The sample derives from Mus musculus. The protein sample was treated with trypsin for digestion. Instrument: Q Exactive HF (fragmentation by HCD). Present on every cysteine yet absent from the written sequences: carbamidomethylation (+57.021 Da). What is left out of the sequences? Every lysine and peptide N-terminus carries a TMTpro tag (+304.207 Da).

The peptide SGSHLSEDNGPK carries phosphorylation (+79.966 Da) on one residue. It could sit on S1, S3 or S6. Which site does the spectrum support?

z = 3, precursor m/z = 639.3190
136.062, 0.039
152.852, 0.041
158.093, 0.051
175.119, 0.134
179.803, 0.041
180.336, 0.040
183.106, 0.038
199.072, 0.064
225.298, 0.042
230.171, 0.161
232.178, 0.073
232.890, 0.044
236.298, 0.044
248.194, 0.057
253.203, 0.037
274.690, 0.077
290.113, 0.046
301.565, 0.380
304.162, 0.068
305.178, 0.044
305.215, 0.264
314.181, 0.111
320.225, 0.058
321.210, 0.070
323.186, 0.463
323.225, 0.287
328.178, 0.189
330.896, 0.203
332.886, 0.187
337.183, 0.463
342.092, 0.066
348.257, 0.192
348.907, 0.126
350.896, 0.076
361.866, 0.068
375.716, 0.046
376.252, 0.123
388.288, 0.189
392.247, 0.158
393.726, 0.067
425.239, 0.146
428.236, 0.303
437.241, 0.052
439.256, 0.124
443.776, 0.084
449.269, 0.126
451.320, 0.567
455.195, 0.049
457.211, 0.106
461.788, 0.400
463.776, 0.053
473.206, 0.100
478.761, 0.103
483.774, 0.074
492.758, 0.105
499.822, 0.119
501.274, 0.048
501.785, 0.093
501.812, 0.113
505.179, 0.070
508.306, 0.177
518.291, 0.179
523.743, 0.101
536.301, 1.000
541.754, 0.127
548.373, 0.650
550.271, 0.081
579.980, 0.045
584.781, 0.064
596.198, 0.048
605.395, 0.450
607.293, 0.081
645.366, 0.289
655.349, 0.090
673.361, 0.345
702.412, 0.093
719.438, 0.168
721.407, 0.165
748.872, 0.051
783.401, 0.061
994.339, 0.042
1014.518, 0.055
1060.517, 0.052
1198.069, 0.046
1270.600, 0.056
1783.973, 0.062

S6 accounts for b4++ at 337.183, b3+ at 536.301 and b4+ at 673.361, which S3 cannot do. The ion evidence from b4++ at 337.183, b3+ at 536.301 and b4+ at 673.361 matches a modified S6 and not a modification on S1. The site is S6, and the peptide is written SGSHLS(ph)EDNGPK.

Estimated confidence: confident
Peak assignments: 274.690 -> y2++ | 305.215 -> tag ion | 328.178 -> b4-H2O++ | 337.183 -> b4++ | 392.247 -> b1+ | 393.726 -> b5++ | 428.236 -> b6-H3PO4++ | 449.269 -> b2+ | 451.320 -> y1+ | 492.758 -> b7-H3PO4++ | 505.179 -> SHLS(ph) internal | 508.306 -> a3+ | 518.291 -> b3-H2O+ | 536.301 -> b3+ | 548.373 -> y2+ | 550.271 -> b8-H3PO4++ | 605.395 -> y3+ | 607.293 -> b9-H3PO4++ | 645.366 -> a4+ | 655.349 -> b4-H2O+ | 673.361 -> b4+ | 702.412 -> y4-NH3+ | 719.438 -> y4+ | 1270.600 -> b10-H3PO4+